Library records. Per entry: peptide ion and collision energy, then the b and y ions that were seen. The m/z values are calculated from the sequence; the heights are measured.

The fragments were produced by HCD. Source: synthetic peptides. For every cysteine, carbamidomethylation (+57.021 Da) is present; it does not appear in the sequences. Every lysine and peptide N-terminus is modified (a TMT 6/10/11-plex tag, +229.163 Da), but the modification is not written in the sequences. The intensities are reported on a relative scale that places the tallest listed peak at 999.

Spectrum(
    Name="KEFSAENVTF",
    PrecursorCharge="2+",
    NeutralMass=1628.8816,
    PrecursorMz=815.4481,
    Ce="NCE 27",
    mz=[166.0863, 267.1339, 511.3078, 575.8290, 587.4281, 632.8505, 682.3847, 716.4707, 732.9086, 863.5391, 950.5712, 1021.6083, 1150.6509, 1264.6937, 1363.7622],
    intensity=[20, 100, 50, 190, 20, 999, 999, 20, 539, 20, 20, 30, 60, 90, 50],
    ion=["y1", "y2", "b5^2", "b6^2", "b1", "b7^2", "b8^2", "b2", "b9^2", "b3", "b4", "b5", "b6", "b7", "b8"]
)

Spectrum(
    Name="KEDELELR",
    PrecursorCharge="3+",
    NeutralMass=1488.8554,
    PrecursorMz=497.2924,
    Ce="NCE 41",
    mz=[175.1190, 288.2030, 294.2177, 358.7390, 416.2525, 417.2456, 480.7737, 530.3297, 537.3158, 601.8371, 658.3791, 659.3723, 774.3992, 831.4976, 903.4418, 960.5402],
    intensity=[659, 999, 50, 80, 899, 70, 949, 170, 400, 519, 120, 380, 90, 30, 70, 30],
    ion=["y1", "y2", "b1^2", "b2^2", "b3^2", "y3", "b4^2", "y4", "b5^2", "b6^2", "b7^2", "y5", "y6", "b3", "y7", "b4"]
)

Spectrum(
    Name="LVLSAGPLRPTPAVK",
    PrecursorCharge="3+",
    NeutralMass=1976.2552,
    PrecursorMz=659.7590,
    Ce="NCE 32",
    mz=[322.2206, 343.2543, 376.2757, 421.2709, 442.3227, 475.3441, 499.3214, 546.3813, 555.4067, 568.8713, 604.3898, 632.9006, 642.4388, 643.4340, 667.9215, 668.4191, 711.9351, 713.4759, 744.4817, 751.9664, 768.4772, 770.4974, 801.5007, 818.0114, 841.5345, 980.6342, 997.6356],
    intensity=[200, 585, 271, 57, 400, 86, 29, 29, 228, 999, 71, 200, 171, 457, 100, 257, 528, 157, 43, 71, 657, 285, 157, 885, 599, 86, 14],
    ion=["y4^2", "b1", "y1", "y6^2", "b2", "y2", "y7^2", "y3", "b3", "b9^2", "y9^2", "y10^2", "b4", "y4", "b11^2", "y11^2", "y12^2", "b5", "y5", "b13^2", "y13^2", "b6", "b14^2", "y14^2", "y6", "b8", "y7"]
)

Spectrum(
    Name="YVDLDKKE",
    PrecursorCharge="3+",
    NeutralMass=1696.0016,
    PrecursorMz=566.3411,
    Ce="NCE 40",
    mz=[393.2336, 431.7917, 489.3052, 492.3019, 505.3183, 545.8472, 596.8525, 603.3607, 607.3289, 652.8950, 720.4130, 835.4399, 862.5762, 977.6031],
    intensity=[659, 999, 70, 210, 260, 689, 100, 180, 919, 280, 120, 539, 60, 60],
    ion=["b1", "y3^2", "y4^2", "b2", "y2", "y5^2", "b6^2", "y6^2", "b3", "y7^2", "b4", "b5", "y3", "y4"]
)

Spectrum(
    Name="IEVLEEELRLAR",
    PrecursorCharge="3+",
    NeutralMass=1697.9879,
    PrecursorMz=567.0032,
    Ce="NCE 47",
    mz=[175.1190, 246.1561, 258.1743, 314.7163, 343.2543, 359.2401, 379.2376, 443.7589, 472.2969, 515.3412, 564.8222, 571.3653, 614.3564, 628.4253, 678.8777, 684.4493, 757.4679, 813.4919, 886.5105, 942.5345, 1015.5531, 1071.5771],
    intensity=[669, 60, 40, 120, 260, 70, 70, 50, 999, 50, 40, 689, 20, 40, 40, 260, 20, 210, 30, 90, 20, 70],
    ion=["y1", "y2", "y4^2", "y5^2", "b1", "y3", "y6^2", "y7^2", "b2", "y4", "y9^2", "b3", "y10^2", "y5", "y11^2", "b4", "y6", "b5", "y7", "b6", "y8", "b7"]
)

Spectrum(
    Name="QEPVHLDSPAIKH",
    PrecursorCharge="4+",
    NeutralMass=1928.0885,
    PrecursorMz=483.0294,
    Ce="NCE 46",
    mz=[156.0768, 257.1710, 313.7130, 349.2315, 358.2288, 397.7579, 410.7294, 441.2740, 467.2714, 487.2714, 498.7874, 513.3347, 524.7849, 568.3009, 584.3242, 616.8273, 626.4187, 683.3926, 697.4558, 794.5086, 820.4515, 996.5676],
    intensity=[999, 70, 30, 20, 470, 60, 280, 30, 50, 869, 20, 360, 190, 70, 360, 20, 70, 739, 50, 30, 40, 20],
    ion=["y1", "y2^2", "y3^2", "y4^2", "b1", "y5^2", "b5^2", "y6^2", "b6^2", "b2", "y7^2", "y2", "b7^2", "b8^2", "b3", "b9^2", "y3", "b4", "y4", "y5", "b5", "y7"]
)

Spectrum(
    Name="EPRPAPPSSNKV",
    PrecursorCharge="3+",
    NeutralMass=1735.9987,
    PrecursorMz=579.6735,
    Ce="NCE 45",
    mz=[306.6870, 355.2133, 359.2128, 390.7319, 430.7556, 439.2583, 456.2656, 475.3441, 479.2820, 487.7847, 531.3007, 574.8167, 589.3871, 612.3667, 631.8382, 676.4191, 689.9039, 709.4194, 763.4511, 780.4565, 860.5039, 957.5566, 1028.5938, 1061.5941, 1125.6465, 1262.6691],
    intensity=[180, 80, 999, 80, 100, 110, 70, 140, 250, 40, 60, 30, 110, 70, 60, 200, 270, 30, 609, 70, 480, 340, 30, 20, 90, 60],
    ion=["b3^2", "b4^2", "b1", "b5^2", "y6^2", "b6^2", "b2", "y2", "y7^2", "b7^2", "b8^2", "b9^2", "y3", "b3", "b10^2", "y4", "y11^2", "b4", "y5", "b5", "y6", "y7", "y8", "b8", "y9", "b10"]
)

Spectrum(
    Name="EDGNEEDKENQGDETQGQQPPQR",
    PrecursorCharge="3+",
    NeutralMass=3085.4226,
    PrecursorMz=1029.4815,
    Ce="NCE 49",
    mz=[175.1190, 303.1775, 359.2128, 400.2303, 474.2397, 497.2831, 531.2612, 625.3416, 645.3041, 688.3407, 752.8620, 774.3467, 809.8835, 810.4217, 902.4235, 903.3893, 938.4802, 959.9370, 1018.4163, 1039.5280, 1168.5706],
    intensity=[679, 60, 519, 290, 999, 889, 180, 100, 380, 30, 40, 260, 50, 140, 40, 160, 50, 30, 390, 80, 150],
    ion=["y1", "y2", "b1", "y3", "b2", "y4", "b3", "y5", "b4", "b8^2", "b9^2", "b5", "b10^2", "y7", "b12^2", "b6", "y8", "b13^2", "b7", "y9", "y10"]
)

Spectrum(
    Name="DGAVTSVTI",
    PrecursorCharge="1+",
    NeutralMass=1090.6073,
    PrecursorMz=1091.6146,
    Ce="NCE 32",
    mz=[233.1496, 345.1971, 402.2186, 473.2557, 572.3242, 673.3718, 760.4039, 859.4723, 960.5200],
    intensity=[40, 270, 150, 909, 959, 669, 999, 579, 330],
    ion=["y2", "b1", "b2", "b3", "b4", "b5", "b6", "b7", "b8"]
)

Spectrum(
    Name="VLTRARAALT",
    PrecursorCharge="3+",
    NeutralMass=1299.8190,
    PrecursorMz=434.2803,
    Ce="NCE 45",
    mz=[120.0655, 233.1496, 329.2386, 350.2394, 379.7352, 385.7579, 442.3227, 463.8085, 486.8011, 499.3271, 531.3250, 534.8456, 543.3704, 602.3621, 699.4715, 770.5086],
    intensity=[528, 57, 999, 200, 43, 86, 485, 43, 43, 128, 14, 43, 171, 71, 14, 71],
    ion=["y1", "y2", "b1", "b4^2", "y7^2", "b5^2", "b2", "b6^2", "y9^2", "b7^2", "y5", "b8^2", "b3", "y6", "b4", "b5"]
)

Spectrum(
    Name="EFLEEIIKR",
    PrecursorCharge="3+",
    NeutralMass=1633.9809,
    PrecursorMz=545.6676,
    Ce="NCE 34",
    mz=[175.1190, 266.6920, 323.2341, 359.2128, 379.7761, 444.2974, 506.2812, 508.8187, 532.3768, 565.3608, 619.3653, 638.8950, 645.4609, 730.9419, 748.4079, 758.5450, 877.4504, 887.5876, 990.5345, 1016.6302, 1103.6187, 1129.7142],
    intensity=[539, 40, 60, 280, 999, 719, 360, 50, 50, 150, 460, 440, 50, 569, 759, 60, 949, 50, 260, 70, 80, 40],
    ion=["y1", "y2^2", "y3^2", "b1", "y4^2", "y5^2", "b2", "y6^2", "y2", "y7^2", "b3", "y8^2", "y3", "b8^2", "b4", "y4", "b5", "y5", "b6", "y6", "b7", "y7"]
)

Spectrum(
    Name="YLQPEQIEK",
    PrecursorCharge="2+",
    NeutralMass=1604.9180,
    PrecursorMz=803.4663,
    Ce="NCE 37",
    mz=[376.2757, 393.2336, 486.7818, 505.3183, 506.3176, 618.4024, 634.3762, 731.4290, 746.4610, 860.4716, 875.5035, 972.5563, 988.5301, 1100.6149, 1101.6141, 1213.6990, 1230.6567],
    intensity=[470, 999, 20, 400, 849, 220, 879, 10, 190, 110, 80, 859, 140, 70, 90, 110, 40],
    ion=["y1", "b1", "y6^2", "y2", "b2", "y3", "b3", "b4", "y4", "b5", "y5", "y6", "b6", "y7", "b7", "y8", "b8"]
)

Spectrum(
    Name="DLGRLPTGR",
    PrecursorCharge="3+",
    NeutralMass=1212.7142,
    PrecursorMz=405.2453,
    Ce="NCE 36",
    mz=[175.1190, 215.6241, 232.1404, 272.1661, 333.1881, 336.2055, 345.1971, 350.2166, 392.7476, 430.2408, 435.2694, 441.2740, 458.2812, 491.7978, 515.3027, 520.3085, 543.3250],
    intensity=[340, 270, 100, 10, 230, 719, 599, 30, 130, 959, 999, 20, 220, 50, 230, 90, 280],
    ion=["y1", "y4^2", "y2", "y5^2", "y3", "b4^2", "b1", "y6^2", "b5^2", "y4", "y8^2", "b6^2", "b2", "b7^2", "b3", "b8^2", "y5"]
)

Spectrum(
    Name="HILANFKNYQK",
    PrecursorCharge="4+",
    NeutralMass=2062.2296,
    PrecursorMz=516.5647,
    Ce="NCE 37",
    mz=[184.1182, 240.6602, 297.2023, 332.7208, 334.2025, 367.2291, 376.2757, 389.7423, 428.2727, 463.2765, 480.3132, 504.3343, 520.6415, 569.8528, 593.3973, 641.9055, 643.3871, 664.4344, 667.3976, 698.9269, 700.4086, 735.9271, 778.4773, 780.4586, 781.4406, 925.5457],
    intensity=[50, 110, 230, 180, 20, 999, 410, 160, 50, 40, 909, 440, 20, 260, 220, 100, 160, 160, 160, 120, 250, 260, 160, 30, 180, 10],
    ion=["b1^2", "b2^2", "b3^2", "b4^2", "y3^2", "b1", "y1", "b5^2", "b7^3", "b6^2", "b2", "y2", "b9^3", "y5^2", "b3", "b7^2", "y6^2", "b4", "y3", "b8^2", "y7^2", "y8^2", "b5", "b9^2", "y4", "b6"]
)